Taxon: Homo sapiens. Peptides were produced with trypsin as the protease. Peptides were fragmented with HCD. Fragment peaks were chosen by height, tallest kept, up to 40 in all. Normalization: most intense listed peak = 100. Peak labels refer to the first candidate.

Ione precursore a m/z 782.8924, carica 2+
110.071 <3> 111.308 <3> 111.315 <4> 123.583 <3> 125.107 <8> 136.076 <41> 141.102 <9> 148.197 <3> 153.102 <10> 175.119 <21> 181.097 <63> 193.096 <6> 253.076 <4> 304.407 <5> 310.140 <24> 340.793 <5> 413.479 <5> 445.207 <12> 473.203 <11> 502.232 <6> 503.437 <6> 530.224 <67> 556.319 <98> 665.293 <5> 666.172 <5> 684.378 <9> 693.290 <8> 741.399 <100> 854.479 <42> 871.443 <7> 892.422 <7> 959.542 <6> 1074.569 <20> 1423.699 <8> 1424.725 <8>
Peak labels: 175.119: y1 +R, 556.319: y5, 684.378: y6 +Q, 741.399: y7 +G, 854.479: y8 +L, 1074.569: y10 +GY, 1423.699: y13 +GEY, 181.097: b2-18, 310.140: b3-18, 473.203: b4-18, 530.224: b5-18, 693.290: b6-18, 136.076: immonium Y
Rank 1: [Acetyl]-VGEYGYLGQPNAVR
How sure: 99%
PTMs: acetylation on the N-terminus; Chemical formula: C70H105N19O22; Theoretical neutral mass: 1563.7682 Da; Mass error: +1.3 ppm; Intensity explained: 80%; Backbone bonds with an ion: 7 of 13; Species: Homo sapiens